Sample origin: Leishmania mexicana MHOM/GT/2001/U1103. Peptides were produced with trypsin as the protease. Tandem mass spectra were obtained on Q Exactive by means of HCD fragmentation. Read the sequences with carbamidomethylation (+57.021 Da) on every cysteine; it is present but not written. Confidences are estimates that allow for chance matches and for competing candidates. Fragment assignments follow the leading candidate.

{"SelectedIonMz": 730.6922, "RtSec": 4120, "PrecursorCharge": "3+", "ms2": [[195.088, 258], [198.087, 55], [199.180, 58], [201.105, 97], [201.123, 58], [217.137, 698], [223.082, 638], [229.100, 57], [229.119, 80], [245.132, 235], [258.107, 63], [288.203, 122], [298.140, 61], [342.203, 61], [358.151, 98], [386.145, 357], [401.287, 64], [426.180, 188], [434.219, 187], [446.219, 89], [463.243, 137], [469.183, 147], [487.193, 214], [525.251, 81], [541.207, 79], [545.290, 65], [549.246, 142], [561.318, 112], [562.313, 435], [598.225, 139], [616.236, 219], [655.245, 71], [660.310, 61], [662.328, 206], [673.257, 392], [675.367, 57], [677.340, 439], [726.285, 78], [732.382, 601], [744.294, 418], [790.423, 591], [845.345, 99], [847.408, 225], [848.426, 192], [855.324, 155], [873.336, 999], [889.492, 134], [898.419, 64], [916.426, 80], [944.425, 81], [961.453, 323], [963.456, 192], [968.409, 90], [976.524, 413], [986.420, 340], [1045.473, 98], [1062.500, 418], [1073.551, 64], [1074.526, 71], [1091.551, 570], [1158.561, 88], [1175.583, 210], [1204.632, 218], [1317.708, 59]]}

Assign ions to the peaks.
- a2, 217.137
- b2, 245.132
- y2, 288.203
- internal-IID, 342.203
- y3, 401.287
- y4, 561.318
- y5, 675.367
- y6, 732.382
- y7, 847.408
- b9-H2O, 898.419
- b9, 916.426
- y8-NH3, 944.425
- y8, 961.453
- y9-NH3, 1045.473
- y9, 1062.500
- y10-NH3, 1158.561
- y10, 1175.583

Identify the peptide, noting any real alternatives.
- MIIDPMGGTVLTNDGNCILR	90%

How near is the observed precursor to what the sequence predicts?
The calculated m/z is 730.6954, so the error is -4.3 ppm.